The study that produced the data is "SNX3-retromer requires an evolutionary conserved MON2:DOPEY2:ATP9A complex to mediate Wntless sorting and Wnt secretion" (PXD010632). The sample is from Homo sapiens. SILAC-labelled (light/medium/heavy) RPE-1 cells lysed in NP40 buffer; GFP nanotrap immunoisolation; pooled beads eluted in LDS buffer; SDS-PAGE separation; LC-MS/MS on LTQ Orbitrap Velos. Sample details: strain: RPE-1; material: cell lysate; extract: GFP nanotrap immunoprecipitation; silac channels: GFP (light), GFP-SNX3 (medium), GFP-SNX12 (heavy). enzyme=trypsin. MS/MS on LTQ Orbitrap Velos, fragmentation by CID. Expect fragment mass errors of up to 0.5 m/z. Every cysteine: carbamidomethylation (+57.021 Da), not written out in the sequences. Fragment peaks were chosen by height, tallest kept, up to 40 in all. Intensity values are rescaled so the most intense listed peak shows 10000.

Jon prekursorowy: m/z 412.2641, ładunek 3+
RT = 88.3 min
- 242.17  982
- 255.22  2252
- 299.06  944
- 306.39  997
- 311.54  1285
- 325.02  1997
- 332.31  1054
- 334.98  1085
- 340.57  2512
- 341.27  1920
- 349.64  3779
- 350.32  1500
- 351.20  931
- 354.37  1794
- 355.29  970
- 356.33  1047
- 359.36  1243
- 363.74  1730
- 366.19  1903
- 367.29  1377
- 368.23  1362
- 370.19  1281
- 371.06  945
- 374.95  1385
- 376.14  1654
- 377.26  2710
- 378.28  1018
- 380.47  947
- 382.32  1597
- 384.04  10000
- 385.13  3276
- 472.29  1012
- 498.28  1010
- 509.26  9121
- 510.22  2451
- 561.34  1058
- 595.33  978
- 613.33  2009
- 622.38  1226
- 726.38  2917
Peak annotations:
509.26	y4
726.38	b6
510.22	y4 M+1
613.33	b5
363.74	b6++
622.38	y5
561.34	y9++
Best match: LK[Label:13C(6)15N(2)]EFSILLQK[Label:13C(6)15N(2)]
Chance of being right: 0.40
Other possibilities: something unlisted (prob. 0.60)
Precursor neutral mass: 1233.770 Da